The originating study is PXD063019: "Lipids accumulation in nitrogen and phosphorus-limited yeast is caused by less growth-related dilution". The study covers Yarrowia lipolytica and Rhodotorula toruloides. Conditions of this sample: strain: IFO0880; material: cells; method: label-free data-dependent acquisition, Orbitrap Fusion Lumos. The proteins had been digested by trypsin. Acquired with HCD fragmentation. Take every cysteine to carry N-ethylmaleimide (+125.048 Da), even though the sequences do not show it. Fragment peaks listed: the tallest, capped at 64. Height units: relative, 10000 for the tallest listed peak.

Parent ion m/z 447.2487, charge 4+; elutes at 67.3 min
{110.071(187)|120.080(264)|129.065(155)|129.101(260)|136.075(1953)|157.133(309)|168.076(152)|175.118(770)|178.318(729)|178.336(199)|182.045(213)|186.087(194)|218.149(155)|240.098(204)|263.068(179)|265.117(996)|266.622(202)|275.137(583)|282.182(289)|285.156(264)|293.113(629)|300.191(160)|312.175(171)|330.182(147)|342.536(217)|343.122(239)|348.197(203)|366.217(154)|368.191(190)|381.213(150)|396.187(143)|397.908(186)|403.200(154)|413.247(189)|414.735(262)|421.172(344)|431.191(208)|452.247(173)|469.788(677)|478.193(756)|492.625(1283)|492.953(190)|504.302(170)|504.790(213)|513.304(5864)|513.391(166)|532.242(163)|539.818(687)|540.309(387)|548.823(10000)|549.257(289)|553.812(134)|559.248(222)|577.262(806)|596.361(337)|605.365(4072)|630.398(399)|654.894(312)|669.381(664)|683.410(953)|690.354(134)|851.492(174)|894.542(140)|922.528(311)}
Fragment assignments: 110.07 -> immonium H | 120.08 -> immonium F | 136.08 -> immonium Y | 175.12 -> y1 | 186.09 -> QG internal | 265.12 -> a2 | 285.16 -> QGV internal | 293.11 -> b2 | 312.18 -> y2 | 342.54 -> y8+++ | 366.22 -> y9+++ | 413.25 -> y6++ | 421.17 -> b3 | 469.79 -> y7++ | 478.19 -> b4 | 504.30 -> y8-H2O++ | 504.79 -> y8-NH3++ | 513.30 -> y8++ | 539.82 -> y9-H2O++ | 540.31 -> y9-NH3++ | 548.82 -> y9++ | 559.25 -> b5-H2O | 577.26 -> b5 | 596.36 -> y10-H2O++ | 605.37 -> y10++ | 654.89 -> y11++ | 669.38 -> y5 | 683.41 -> y12++
Leading candidate: YEQGVLASIRPFLHR
Probability correct: 99%
Lower-ranked matches: none found
Modifications: none; Theoretical neutral mass: 1784.9686 Da; Mass error: -1.6 ppm; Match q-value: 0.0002; Precursor neutral mass: 1784.966 Da; Stretches of unproven order: Y1-E2, P11-L13